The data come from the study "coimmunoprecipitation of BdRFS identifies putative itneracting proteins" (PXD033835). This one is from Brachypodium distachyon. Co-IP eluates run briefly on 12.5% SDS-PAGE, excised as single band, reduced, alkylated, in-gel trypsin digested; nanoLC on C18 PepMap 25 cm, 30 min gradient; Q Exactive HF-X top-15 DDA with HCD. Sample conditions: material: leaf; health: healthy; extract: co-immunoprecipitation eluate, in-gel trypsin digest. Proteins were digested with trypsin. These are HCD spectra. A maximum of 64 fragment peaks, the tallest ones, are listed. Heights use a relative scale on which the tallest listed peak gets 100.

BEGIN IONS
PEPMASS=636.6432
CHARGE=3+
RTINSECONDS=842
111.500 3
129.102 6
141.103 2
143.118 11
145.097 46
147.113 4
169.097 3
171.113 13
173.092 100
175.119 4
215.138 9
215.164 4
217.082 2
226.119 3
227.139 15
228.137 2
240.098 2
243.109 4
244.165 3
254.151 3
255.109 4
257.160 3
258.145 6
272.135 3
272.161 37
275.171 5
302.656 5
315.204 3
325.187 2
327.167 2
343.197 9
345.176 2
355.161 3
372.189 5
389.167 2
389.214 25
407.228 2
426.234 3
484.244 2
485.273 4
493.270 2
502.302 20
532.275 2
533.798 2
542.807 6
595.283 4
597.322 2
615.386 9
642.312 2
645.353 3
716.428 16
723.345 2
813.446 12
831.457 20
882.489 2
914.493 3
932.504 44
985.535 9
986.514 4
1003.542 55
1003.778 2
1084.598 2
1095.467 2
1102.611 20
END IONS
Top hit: DRPPEQEQDPALDIER
Confidence in the match: strong, 90%
Mods: none
Chemical formula: C79H126N24O31
Mass error: +3.0 ppm
Explained intensity: 6%
Protein: Translation initiation factor IF-3 (LOC100826551, I1IDE7)
Organism: Brachypodium distachyon
Measured neutral mass: 1906.908 Da
Order not fixed by the main ion series: D1-R2, P3-E5, E7-D9, P10-A11, D13-E15
Labelled peaks: 175.119: y(1) | 255.109: b(2)-NH3 | 272.135: b(2) | 407.228: y(7) 2+ | 532.275: y(4) | 595.283: b(5) | 645.353: y(5) | 723.345: b(6) | 813.446: y(7) | 1095.467: b(9)